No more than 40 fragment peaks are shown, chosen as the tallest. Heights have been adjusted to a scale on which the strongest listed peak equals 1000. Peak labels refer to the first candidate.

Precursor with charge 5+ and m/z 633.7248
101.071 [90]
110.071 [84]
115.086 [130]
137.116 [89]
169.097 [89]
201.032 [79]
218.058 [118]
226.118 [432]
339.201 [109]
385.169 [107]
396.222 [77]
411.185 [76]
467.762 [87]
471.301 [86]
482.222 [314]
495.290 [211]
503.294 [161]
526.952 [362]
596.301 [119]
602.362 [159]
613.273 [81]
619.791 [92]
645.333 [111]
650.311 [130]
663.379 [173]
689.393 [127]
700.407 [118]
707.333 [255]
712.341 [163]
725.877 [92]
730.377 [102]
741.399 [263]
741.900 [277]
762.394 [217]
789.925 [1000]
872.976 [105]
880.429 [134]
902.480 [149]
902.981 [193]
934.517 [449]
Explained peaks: y4 = 471.301; y7 = 700.407; y9 = 934.517; y9++ = 467.762; y14++ = 741.399; y15++ = 789.925; y15+++ = 526.952; y17++ = 902.480; y22+++ = 762.394; b2 = 218.058; b6 = 613.273; b7 = 712.341; b9 = 880.429; internal-PA = 169.097; internal-PQ = 226.118; internal-PQL = 339.201; internal-PSEA = 385.169; internal-PQLG = 396.222; internal-PPSE = 411.185; internal-PPSEA = 482.222; internal-PQLGV = 495.290; internal-PPEAHL = 645.333; Q immonium = 101.071; H immonium = 110.071; y14++ isotope = 741.900; y17++ isotope = 902.981
Peptide call: GC(cam)PQLGVPAPPSEAPQPPEAHLPHSAAPARK
Chance of being right: 90%
Next best: nothing close
Modified residues: carbamidomethylation on C2; Elemental formula: C139H218N42O41S; Precursor mass error: -3.4 ppm; Intensity explained: 75%; Cleavages seen: 10 of 30; Species: Homo sapiens; Neutral mass: 3163.588 Da

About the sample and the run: The biological source of the sample is Homo sapiens. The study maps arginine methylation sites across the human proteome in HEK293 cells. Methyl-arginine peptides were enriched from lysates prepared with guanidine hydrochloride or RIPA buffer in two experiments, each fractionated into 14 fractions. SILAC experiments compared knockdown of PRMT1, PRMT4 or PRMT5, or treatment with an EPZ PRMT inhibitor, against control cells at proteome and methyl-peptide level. The sample: strain: HEK293; material: cells; method: SILAC labelling; fraction: 10. The peptides result from digestion with trypsin. MS/MS fragmentation: HCD.